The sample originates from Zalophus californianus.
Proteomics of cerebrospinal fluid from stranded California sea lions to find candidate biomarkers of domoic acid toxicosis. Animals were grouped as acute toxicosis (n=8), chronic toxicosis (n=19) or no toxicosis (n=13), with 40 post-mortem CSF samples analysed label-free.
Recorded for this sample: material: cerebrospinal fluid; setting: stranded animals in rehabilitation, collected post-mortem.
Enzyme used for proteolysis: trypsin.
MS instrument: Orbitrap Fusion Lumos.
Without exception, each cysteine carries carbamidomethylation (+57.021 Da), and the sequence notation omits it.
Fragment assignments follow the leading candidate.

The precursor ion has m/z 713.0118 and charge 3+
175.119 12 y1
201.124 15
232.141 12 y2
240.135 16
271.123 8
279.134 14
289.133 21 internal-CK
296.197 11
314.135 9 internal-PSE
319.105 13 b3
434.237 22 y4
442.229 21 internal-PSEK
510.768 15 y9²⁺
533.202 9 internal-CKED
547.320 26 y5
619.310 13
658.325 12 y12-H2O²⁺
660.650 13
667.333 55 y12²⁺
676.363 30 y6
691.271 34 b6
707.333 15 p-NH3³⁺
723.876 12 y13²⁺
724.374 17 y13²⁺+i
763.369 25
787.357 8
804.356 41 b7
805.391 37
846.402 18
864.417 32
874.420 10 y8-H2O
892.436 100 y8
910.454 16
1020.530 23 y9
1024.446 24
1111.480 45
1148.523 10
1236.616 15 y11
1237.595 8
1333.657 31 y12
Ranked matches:
* SACKEDIPSEKSEEITTGR: 99%
Modifications: only the fixed ones; Calculated monoisotopic mass: 2136.0005 Da; Precursor mass error: +6.1 ppm; Share of listed intensity explained: 64%; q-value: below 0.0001; Species: Zalophus californianus; Precursor neutral mass: 2136.014 Da; Order taken from the database: S1-C3, K4-D6, S9-E10, S12-E13